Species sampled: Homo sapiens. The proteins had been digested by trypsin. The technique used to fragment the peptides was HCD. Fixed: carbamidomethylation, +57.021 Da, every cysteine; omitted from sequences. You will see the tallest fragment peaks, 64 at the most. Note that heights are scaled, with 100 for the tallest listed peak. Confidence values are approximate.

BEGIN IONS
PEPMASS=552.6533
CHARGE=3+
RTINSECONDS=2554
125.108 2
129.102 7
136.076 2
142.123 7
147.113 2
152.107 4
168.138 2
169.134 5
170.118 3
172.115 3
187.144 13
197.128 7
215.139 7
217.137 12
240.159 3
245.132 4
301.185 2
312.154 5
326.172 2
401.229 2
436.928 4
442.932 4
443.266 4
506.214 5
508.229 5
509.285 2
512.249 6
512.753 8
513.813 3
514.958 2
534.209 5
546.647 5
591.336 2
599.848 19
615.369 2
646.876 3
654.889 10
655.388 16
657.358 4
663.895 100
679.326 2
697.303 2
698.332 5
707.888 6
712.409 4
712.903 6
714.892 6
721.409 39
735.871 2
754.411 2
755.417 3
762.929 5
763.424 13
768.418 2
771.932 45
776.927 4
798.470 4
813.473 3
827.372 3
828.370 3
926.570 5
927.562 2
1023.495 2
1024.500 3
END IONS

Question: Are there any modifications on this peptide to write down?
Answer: None.

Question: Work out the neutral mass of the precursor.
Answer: Take the m/z, subtract 1.00728, multiply what remains by 3, and you get 1654.938 Da.

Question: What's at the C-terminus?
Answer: Lysine [K].

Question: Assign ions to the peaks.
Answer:
y1 +K: 147.113
y3 +PG: 301.185
y10++: 615.369
y11++ +P: 663.895
y11+++: 442.932
y12++ +D: 721.409
y13++ +T: 771.932
y13+++: 514.958
b2 +LT: 215.139
b13++: 755.417
y1-H2O: 129.102
y11-NH3++: 655.388
y12-H2O++: 712.409
y13-H2O++: 762.929
y13-NH3++: 763.424
b2-H2O: 197.128
b3-H2O: 312.154
a2: 187.144
p-H2O+++: 546.647
int(ML-CO): 217.137
int(ML): 245.132
int(PFR): 401.229
y11+++ isotope: 443.266

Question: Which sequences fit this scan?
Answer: {"LTDPFRPMLRKPGK": "very high"}